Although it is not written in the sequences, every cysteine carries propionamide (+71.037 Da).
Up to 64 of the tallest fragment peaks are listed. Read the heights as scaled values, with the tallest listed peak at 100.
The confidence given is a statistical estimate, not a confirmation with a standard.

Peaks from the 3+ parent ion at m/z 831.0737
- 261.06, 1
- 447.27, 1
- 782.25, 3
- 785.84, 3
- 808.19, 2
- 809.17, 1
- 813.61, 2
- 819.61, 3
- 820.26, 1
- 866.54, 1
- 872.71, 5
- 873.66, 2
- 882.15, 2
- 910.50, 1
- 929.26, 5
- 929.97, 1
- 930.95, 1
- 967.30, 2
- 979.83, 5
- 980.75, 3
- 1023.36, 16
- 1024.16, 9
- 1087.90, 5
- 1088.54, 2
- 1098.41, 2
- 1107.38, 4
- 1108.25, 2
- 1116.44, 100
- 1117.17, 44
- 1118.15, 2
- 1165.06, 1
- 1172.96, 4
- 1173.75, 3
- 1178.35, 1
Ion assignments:
782.25	y20(3+)
808.19	y13(2+)
872.71	y14(2+)
929.26	y15(2+)
979.83	y16(2+)
1023.36	y17(2+)
1087.90	y18(2+)
1116.44	y19(2+)
Interpretation: FLGESTIEVDSIEDYFEKLEK
How sure: secure, 99%
Modified residues: none | Monoisotopic mass: 2490.2054 Da | Matched intensity: 59% | Bonds covered: 8 of 20 | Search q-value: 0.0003 | Taxon: Clostridioides difficile | Residues the ladder does not order: V9-K21

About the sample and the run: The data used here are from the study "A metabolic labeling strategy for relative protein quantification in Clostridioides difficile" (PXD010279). Material from Clostridioides difficile 630 was analysed. The study establishes 15N metabolic labeling for relative protein quantification in Clostridioides difficile 630Δerm. Cytosolic proteomes of cells grown in complex medium (BHI) and two minimal media (CDMM, CDCM), harvested in late exponential and early stationary phase in biological triplicates, were spiked with a 15N-labelled heavy standard and compared with label-free quantification (NSAF, LFQ). The sample: strain: 630Δerm; material: cells; extract: cytosolic protein fraction; medium: brain heart infusion (BHI) complex medium; time: late exponential phase; internal standard: 15N-labelled cells grown on 15N-CDCM. Proteolytic enzyme: trypsin. The instrument was LTQ Orbitrap Velos, and the fragmentation method was CID. MS2 resolution: low (0.5 m/z tolerance).